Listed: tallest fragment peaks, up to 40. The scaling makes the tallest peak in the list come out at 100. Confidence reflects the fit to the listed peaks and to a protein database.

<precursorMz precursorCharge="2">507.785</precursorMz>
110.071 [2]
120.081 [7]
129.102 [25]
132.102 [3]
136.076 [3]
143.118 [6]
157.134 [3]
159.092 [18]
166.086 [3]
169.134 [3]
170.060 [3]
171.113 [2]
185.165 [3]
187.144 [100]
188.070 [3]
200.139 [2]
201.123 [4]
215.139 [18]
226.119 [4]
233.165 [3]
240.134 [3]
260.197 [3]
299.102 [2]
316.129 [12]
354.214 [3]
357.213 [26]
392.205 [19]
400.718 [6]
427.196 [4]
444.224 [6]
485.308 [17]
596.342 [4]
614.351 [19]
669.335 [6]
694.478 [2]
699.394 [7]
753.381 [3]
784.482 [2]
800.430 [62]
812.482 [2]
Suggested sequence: TLWEKPGAI (confidence 0.99)
Modified residues: none
Share of listed intensity explained: 75%
Bonds covered: 5 of 8
Assigned peaks:
mz,ion
132.102,y(1)
159.092,W immonium
187.144,a(2)
215.139,b(2)
226.119,PGA internal
316.129,WE internal
354.214,KPGA internal
357.213,y(4)
392.205,y(7)-NH3^2+
400.718,y(7)^2+
444.224,WEK internal
485.308,y(5)
596.342,y(6)-H2O
614.351,y(6)
800.430,y(7)

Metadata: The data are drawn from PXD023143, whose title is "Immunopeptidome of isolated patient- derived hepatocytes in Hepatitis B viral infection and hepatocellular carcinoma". Biological source: Homo sapiens. The sample: extract: HLA-I bound peptides (immunoprecipitation). Data were acquired on peptides that had not been treated with a protease. Instrument: Orbitrap Fusion Lumos (fragmentation by HCD).